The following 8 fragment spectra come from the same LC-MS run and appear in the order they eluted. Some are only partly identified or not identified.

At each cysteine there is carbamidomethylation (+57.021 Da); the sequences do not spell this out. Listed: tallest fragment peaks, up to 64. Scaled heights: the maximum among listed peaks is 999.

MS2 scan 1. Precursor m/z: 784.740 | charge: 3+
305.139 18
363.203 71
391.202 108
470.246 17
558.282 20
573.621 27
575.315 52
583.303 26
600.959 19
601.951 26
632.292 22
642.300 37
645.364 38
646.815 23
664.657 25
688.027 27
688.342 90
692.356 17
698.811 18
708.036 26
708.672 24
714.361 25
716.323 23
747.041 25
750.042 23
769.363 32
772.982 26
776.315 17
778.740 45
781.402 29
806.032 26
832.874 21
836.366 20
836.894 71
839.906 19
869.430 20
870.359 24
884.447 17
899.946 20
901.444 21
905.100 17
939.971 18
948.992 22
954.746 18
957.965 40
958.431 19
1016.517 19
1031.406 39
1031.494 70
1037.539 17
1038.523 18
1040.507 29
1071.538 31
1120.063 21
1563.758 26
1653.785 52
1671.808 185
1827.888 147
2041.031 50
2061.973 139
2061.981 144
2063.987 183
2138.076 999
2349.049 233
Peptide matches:
#1 ITPEINAHLAQQM[Oxidation]SNLPVMTK (prob. 90%)
Ion assignments:
305.139 18 = unassigned
363.203 71 = unassigned
391.202 108 = unassigned
470.246 17 = unassigned
558.282 20 = unassigned
573.621 27 = unassigned
575.315 52 = y5
583.303 26 = unassigned
600.959 19 = unassigned
601.951 26 = unassigned
632.292 22 = unassigned
642.300 37 = unassigned
645.364 38 = unassigned
646.815 23 = y11^2
664.657 25 = unassigned
688.027 27 = unassigned
688.342 90 = unassigned
692.356 17 = unassigned
698.811 18 = unassigned
708.036 26 = unassigned
708.672 24 = unassigned
714.361 25 = unassigned
716.323 23 = unassigned
747.041 25 = y20^3
750.042 23 = unassigned
769.363 32 = unassigned
772.982 26 = unassigned
776.315 17 = unassigned
778.740 45 = precursor-H2O^3
781.402 29 = unassigned
806.032 26 = unassigned
832.874 21 = unassigned
836.366 20 = unassigned
836.894 71 = unassigned
839.906 19 = unassigned
869.430 20 = unassigned
870.359 24 = unassigned
884.447 17 = unassigned
899.946 20 = y16^2
901.444 21 = unassigned
905.100 17 = unassigned
939.971 18 = unassigned
948.992 22 = unassigned
954.746 18 = unassigned
957.965 40 = unassigned
958.431 19 = unassigned
1016.517 19 = unassigned
1031.406 39 = unassigned
1031.494 70 = unassigned
1037.539 17 = unassigned
1038.523 18 = unassigned
1040.507 29 = unassigned
1071.538 31 = unassigned
1120.063 21 = y20^2
1563.758 26 = unassigned
1653.785 52 = unassigned
1671.808 185 = unassigned
1827.888 147 = unassigned
2041.031 50 = y18
2061.973 139 = unassigned
2061.981 144 = unassigned
2063.987 183 = unassigned
2138.076 999 = y19
2349.049 233 = unassigned

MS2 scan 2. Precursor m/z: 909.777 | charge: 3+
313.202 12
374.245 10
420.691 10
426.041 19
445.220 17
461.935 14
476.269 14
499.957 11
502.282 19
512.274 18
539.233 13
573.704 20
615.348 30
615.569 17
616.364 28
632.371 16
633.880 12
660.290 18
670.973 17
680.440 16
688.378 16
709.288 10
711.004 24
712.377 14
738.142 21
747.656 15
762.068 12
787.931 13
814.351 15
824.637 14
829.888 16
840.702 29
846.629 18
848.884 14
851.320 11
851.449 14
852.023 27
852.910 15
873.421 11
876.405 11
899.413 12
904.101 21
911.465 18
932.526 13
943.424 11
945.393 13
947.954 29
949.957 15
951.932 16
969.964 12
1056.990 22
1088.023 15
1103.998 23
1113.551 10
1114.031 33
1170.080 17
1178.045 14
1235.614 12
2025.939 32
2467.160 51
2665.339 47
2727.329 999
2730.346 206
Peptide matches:
#1 MKELLSMEEM[Oxidation]NTKDTSLDQLLNK (prob. 75%)
#2 MKELLSM[Oxidation]EEMNTKDTSLDQLLNK (prob. 15%)
Ion assignments for the first candidate:
313.202 12 = unassigned
374.245 10 = y3
420.691 10 = unassigned
426.041 19 = unassigned
445.220 17 = unassigned
461.935 14 = unassigned
476.269 14 = unassigned
499.957 11 = unassigned
502.282 19 = unassigned
512.274 18 = unassigned
539.233 13 = unassigned
573.704 20 = unassigned
615.348 30 = b5
615.569 17 = unassigned
616.364 28 = unassigned
632.371 16 = unassigned
633.880 12 = unassigned
660.290 18 = unassigned
670.973 17 = unassigned
680.440 16 = unassigned
688.378 16 = y12^2
709.288 10 = unassigned
711.004 24 = unassigned
712.377 14 = unassigned
738.142 21 = unassigned
747.656 15 = unassigned
762.068 12 = unassigned
787.931 13 = unassigned
814.351 15 = unassigned
824.637 14 = unassigned
829.888 16 = unassigned
840.702 29 = unassigned
846.629 18 = unassigned
848.884 14 = b14^2
851.320 11 = unassigned
851.449 14 = unassigned
852.023 27 = unassigned
852.910 15 = unassigned
873.421 11 = unassigned
876.405 11 = unassigned
899.413 12 = b15^2
904.101 21 = precursor-NH3^3
911.465 18 = unassigned
932.526 13 = unassigned
943.424 11 = unassigned
945.393 13 = unassigned
947.954 29 = y16^2
949.957 15 = unassigned
951.932 16 = unassigned
969.964 12 = unassigned
1056.990 22 = b18^2
1088.023 15 = unassigned
1103.998 23 = unassigned
1113.551 10 = y19^2
1114.031 33 = unassigned
1170.080 17 = y20^2
1178.045 14 = unassigned
1235.614 12 = unassigned
2025.939 32 = y17
2467.160 51 = b21
2665.339 47 = unassigned
2727.329 999 = precursor
2730.346 206 = unassigned

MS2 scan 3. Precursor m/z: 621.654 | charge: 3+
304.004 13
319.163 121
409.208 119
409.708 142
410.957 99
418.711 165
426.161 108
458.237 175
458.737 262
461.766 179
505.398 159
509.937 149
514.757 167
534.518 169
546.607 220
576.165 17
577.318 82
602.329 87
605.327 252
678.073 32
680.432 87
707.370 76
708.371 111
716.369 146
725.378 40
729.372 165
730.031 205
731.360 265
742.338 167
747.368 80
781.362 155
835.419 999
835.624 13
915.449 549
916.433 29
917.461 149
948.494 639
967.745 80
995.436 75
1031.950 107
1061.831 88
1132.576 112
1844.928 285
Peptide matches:
#1 RMGLFTELPSPSDVSAR (prob. 90%)
Ion assignments:
304.004 13 = unassigned
319.163 121 = unassigned
409.208 119 = b7-H2O^2
409.708 142 = y8^2
410.957 99 = unassigned
418.711 165 = unassigned
426.161 108 = unassigned
458.237 175 = y9^2
458.737 262 = unassigned
461.766 179 = unassigned
505.398 159 = unassigned
509.937 149 = unassigned
514.757 167 = b9-NH3^2
534.518 169 = unassigned
546.607 220 = unassigned
576.165 17 = unassigned
577.318 82 = unassigned
602.329 87 = unassigned
605.327 252 = b5
678.073 32 = unassigned
680.432 87 = unassigned
707.370 76 = unassigned
708.371 111 = unassigned
716.369 146 = unassigned
725.378 40 = unassigned
729.372 165 = unassigned
730.031 205 = unassigned
731.360 265 = y7
742.338 167 = unassigned
747.368 80 = unassigned
781.362 155 = unassigned
835.419 999 = b7
835.624 13 = unassigned
915.449 549 = y9
916.433 29 = unassigned
917.461 149 = unassigned
948.494 639 = b8
967.745 80 = unassigned
995.436 75 = unassigned
1031.950 107 = unassigned
1061.831 88 = unassigned
1132.576 112 = b10
1844.928 285 = unassigned

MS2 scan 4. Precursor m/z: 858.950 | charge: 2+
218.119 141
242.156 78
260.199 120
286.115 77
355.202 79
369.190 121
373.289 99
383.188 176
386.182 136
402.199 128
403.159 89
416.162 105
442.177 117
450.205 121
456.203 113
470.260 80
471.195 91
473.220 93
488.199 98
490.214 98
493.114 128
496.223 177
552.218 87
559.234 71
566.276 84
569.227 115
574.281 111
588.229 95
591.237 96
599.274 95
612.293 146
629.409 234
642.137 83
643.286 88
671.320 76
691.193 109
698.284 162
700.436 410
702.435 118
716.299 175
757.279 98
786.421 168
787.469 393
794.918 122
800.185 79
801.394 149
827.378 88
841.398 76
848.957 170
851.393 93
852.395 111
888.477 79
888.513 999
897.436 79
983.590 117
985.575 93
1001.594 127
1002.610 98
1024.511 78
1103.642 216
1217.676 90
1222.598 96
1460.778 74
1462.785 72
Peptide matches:
#1 GAAGGWDTLTSAQQLLK (prob. 99%)
Ion assignments:
218.119 141 = unassigned
242.156 78 = unassigned
260.199 120 = y2
286.115 77 = unassigned
355.202 79 = unassigned
369.190 121 = unassigned
373.289 99 = unassigned
383.188 176 = unassigned
386.182 136 = unassigned
402.199 128 = unassigned
403.159 89 = internal-WDT
416.162 105 = unassigned
442.177 117 = unassigned
450.205 121 = unassigned
456.203 113 = unassigned
470.260 80 = unassigned
471.195 91 = unassigned
473.220 93 = unassigned
488.199 98 = unassigned
490.214 98 = unassigned
493.114 128 = unassigned
496.223 177 = unassigned
552.218 87 = unassigned
559.234 71 = unassigned
566.276 84 = unassigned
569.227 115 = unassigned
574.281 111 = unassigned
588.229 95 = unassigned
591.237 96 = unassigned
599.274 95 = unassigned
612.293 146 = unassigned
629.409 234 = y5
642.137 83 = unassigned
643.286 88 = unassigned
671.320 76 = unassigned
691.193 109 = unassigned
698.284 162 = b8-H2O
700.436 410 = y6
702.435 118 = unassigned
716.299 175 = b8
757.279 98 = unassigned
786.421 168 = y15-NH3^2
787.469 393 = y7
794.918 122 = y15^2
800.185 79 = unassigned
801.394 149 = unassigned
827.378 88 = unassigned
841.398 76 = unassigned
848.957 170 = unassigned
851.393 93 = unassigned
852.395 111 = unassigned
888.477 79 = unassigned
888.513 999 = y8
897.436 79 = unassigned
983.590 117 = y9-H2O
985.575 93 = unassigned
1001.594 127 = y9
1002.610 98 = unassigned
1024.511 78 = unassigned
1103.642 216 = unassigned
1217.676 90 = y11
1222.598 96 = unassigned
1460.778 74 = y13
1462.785 72 = unassigned

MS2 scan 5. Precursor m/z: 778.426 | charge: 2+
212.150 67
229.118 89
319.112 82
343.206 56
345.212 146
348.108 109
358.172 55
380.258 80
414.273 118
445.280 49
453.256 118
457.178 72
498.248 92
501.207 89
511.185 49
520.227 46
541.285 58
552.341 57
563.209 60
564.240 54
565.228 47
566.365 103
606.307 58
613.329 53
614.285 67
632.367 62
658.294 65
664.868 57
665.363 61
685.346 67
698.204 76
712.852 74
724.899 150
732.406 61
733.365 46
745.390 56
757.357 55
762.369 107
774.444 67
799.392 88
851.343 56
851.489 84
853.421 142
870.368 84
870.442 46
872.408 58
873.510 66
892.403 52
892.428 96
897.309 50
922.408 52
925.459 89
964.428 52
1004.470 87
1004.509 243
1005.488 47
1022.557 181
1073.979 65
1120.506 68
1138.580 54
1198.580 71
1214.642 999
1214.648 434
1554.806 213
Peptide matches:
#1 DLLPIIEGCTVPTK (prob. 90%)
Ion assignments:
212.150 67 = unassigned
229.118 89 = b2
319.112 82 = unassigned
343.206 56 = unassigned
345.212 146 = y3
348.108 109 = unassigned
358.172 55 = unassigned
380.258 80 = unassigned
414.273 118 = unassigned
445.280 49 = unassigned
453.256 118 = unassigned
457.178 72 = unassigned
498.248 92 = unassigned
501.207 89 = unassigned
511.185 49 = unassigned
520.227 46 = unassigned
541.285 58 = unassigned
552.341 57 = b5
563.209 60 = unassigned
564.240 54 = unassigned
565.228 47 = unassigned
566.365 103 = unassigned
606.307 58 = unassigned
613.329 53 = unassigned
614.285 67 = unassigned
632.367 62 = unassigned
658.294 65 = unassigned
664.868 57 = unassigned
665.363 61 = unassigned
685.346 67 = unassigned
698.204 76 = unassigned
712.852 74 = unassigned
724.899 150 = unassigned
732.406 61 = unassigned
733.365 46 = unassigned
745.390 56 = unassigned
757.357 55 = unassigned
762.369 107 = y7
774.444 67 = unassigned
799.392 88 = unassigned
851.343 56 = unassigned
851.489 84 = b8
853.421 142 = unassigned
870.368 84 = unassigned
870.442 46 = unassigned
872.408 58 = unassigned
873.510 66 = unassigned
892.403 52 = unassigned
892.428 96 = unassigned
897.309 50 = unassigned
922.408 52 = unassigned
925.459 89 = unassigned
964.428 52 = unassigned
1004.470 87 = unassigned
1004.509 243 = y9
1005.488 47 = unassigned
1022.557 181 = unassigned
1073.979 65 = unassigned
1120.506 68 = unassigned
1138.580 54 = unassigned
1198.580 71 = unassigned
1214.642 999 = y11
1214.648 434 = unassigned
1554.806 213 = unassigned

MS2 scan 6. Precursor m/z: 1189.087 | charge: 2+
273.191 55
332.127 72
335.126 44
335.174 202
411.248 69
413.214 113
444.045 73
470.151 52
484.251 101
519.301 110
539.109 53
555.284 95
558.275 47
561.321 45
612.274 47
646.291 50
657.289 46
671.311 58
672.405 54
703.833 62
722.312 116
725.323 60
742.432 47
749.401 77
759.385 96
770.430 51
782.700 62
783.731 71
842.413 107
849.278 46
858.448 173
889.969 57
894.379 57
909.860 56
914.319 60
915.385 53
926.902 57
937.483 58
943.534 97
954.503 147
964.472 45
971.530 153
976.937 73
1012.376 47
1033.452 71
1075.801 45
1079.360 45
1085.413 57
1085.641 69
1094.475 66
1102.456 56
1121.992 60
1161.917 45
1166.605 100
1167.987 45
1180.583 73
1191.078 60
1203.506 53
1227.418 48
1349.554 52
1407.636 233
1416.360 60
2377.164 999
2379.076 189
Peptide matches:
#1 NANIAAGFVLPGCQDTGTAAIMGK (prob. 90%)
Ion assignments:
273.191 55 = unassigned
332.127 72 = unassigned
335.126 44 = unassigned
335.174 202 = y3
411.248 69 = unassigned
413.214 113 = b4
444.045 73 = unassigned
470.151 52 = unassigned
484.251 101 = b5
519.301 110 = y5
539.109 53 = unassigned
555.284 95 = b6
558.275 47 = unassigned
561.321 45 = unassigned
612.274 47 = unassigned
646.291 50 = y13-H2O^2
657.289 46 = unassigned
671.311 58 = unassigned
672.405 54 = unassigned
703.833 62 = y14^2
722.312 116 = unassigned
725.323 60 = unassigned
742.432 47 = unassigned
749.401 77 = unassigned
759.385 96 = b8
770.430 51 = unassigned
782.700 62 = unassigned
783.731 71 = unassigned
842.413 107 = unassigned
849.278 46 = unassigned
858.448 173 = b9
889.969 57 = unassigned
894.379 57 = unassigned
909.860 56 = unassigned
914.319 60 = unassigned
915.385 53 = unassigned
926.902 57 = unassigned
937.483 58 = unassigned
943.534 97 = a10
954.503 147 = b10-NH3
964.472 45 = y10
971.530 153 = b10
976.937 73 = unassigned
1012.376 47 = unassigned
1033.452 71 = unassigned
1075.801 45 = unassigned
1079.360 45 = unassigned
1085.413 57 = unassigned
1085.641 69 = unassigned
1094.475 66 = unassigned
1102.456 56 = unassigned
1121.992 60 = unassigned
1161.917 45 = unassigned
1166.605 100 = unassigned
1167.987 45 = unassigned
1180.583 73 = precursor-NH3^2
1191.078 60 = unassigned
1203.506 53 = unassigned
1227.418 48 = unassigned
1349.554 52 = unassigned
1407.636 233 = unassigned
1416.360 60 = unassigned
2377.164 999 = precursor
2379.076 189 = unassigned

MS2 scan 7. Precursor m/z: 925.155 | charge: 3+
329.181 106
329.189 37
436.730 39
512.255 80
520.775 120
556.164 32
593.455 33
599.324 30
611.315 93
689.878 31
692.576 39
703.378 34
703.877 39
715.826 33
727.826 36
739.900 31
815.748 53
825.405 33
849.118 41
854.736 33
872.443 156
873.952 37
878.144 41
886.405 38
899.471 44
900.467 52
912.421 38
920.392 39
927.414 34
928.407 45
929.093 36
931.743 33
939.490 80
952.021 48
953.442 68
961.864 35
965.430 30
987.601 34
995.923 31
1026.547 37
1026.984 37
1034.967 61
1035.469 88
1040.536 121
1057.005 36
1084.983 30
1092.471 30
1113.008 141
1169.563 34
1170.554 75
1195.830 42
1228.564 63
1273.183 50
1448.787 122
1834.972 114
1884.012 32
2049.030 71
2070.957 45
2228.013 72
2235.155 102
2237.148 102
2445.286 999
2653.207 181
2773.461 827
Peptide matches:
#1 TQVPIWDVPFKPDPIPAPEISEAAR (prob. 90%)
Ion assignments:
329.181 106 = b3
329.189 37 = unassigned
436.730 39 = y8^2
512.255 80 = y10-NH3^2
520.775 120 = y10^2
556.164 32 = unassigned
593.455 33 = unassigned
599.324 30 = unassigned
611.315 93 = internal-PIWDV
689.878 31 = unassigned
692.576 39 = unassigned
703.378 34 = unassigned
703.877 39 = unassigned
715.826 33 = unassigned
727.826 36 = unassigned
739.900 31 = unassigned
815.748 53 = unassigned
825.405 33 = unassigned
849.118 41 = unassigned
854.736 33 = unassigned
872.443 156 = y8
873.952 37 = unassigned
878.144 41 = unassigned
886.405 38 = unassigned
899.471 44 = unassigned
900.467 52 = unassigned
912.421 38 = unassigned
920.392 39 = unassigned
927.414 34 = unassigned
928.407 45 = unassigned
929.093 36 = unassigned
931.743 33 = unassigned
939.490 80 = b8
952.021 48 = unassigned
953.442 68 = unassigned
961.864 35 = unassigned
965.430 30 = unassigned
987.601 34 = unassigned
995.923 31 = unassigned
1026.547 37 = unassigned
1026.984 37 = unassigned
1034.967 61 = unassigned
1035.469 88 = unassigned
1040.536 121 = y10
1057.005 36 = unassigned
1084.983 30 = unassigned
1092.471 30 = unassigned
1113.008 141 = unassigned
1169.563 34 = unassigned
1170.554 75 = unassigned
1195.830 42 = unassigned
1228.564 63 = unassigned
1273.183 50 = unassigned
1448.787 122 = unassigned
1834.972 114 = y17
1884.012 32 = b17-H2O
2049.030 71 = y19
2070.957 45 = unassigned
2228.013 72 = unassigned
2235.155 102 = y20
2237.148 102 = unassigned
2445.286 999 = y22
2653.207 181 = unassigned
2773.461 827 = precursor

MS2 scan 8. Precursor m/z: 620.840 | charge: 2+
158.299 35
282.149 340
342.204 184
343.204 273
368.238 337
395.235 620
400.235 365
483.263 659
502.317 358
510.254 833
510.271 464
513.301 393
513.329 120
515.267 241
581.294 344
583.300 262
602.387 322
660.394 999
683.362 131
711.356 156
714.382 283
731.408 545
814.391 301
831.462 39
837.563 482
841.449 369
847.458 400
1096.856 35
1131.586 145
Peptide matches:
#1 [Gln->pyro-Glu]-QGLLDAFLGPAR (prob. 95%)
Ion assignments:
158.299 35 = unassigned
282.149 340 = b3
342.204 184 = internal-LLD
343.204 273 = y3
368.238 337 = unassigned
395.235 620 = b4
400.235 365 = y4
483.263 659 = unassigned
502.317 358 = unassigned
510.254 833 = b5
510.271 464 = unassigned
513.301 393 = unassigned
513.329 120 = unassigned
515.267 241 = unassigned
581.294 344 = b6
583.300 262 = unassigned
602.387 322 = unassigned
660.394 999 = y6
683.362 131 = unassigned
711.356 156 = unassigned
714.382 283 = y7-NH3
731.408 545 = y7
814.391 301 = unassigned
831.462 39 = unassigned
837.563 482 = unassigned
841.449 369 = b8
847.458 400 = unassigned
1096.856 35 = unassigned
1131.586 145 = unassigned

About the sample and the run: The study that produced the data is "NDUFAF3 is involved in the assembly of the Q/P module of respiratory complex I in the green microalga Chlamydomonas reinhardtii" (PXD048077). Biological source: Chlamydomonas reinhardtii. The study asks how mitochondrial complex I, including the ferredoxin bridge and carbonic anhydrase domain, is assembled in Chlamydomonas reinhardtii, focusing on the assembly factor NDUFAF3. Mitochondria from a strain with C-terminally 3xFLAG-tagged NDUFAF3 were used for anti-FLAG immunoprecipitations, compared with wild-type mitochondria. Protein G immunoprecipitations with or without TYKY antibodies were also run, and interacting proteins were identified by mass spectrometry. Proteolysis: trypsin. The measurements were made on Q Exactive.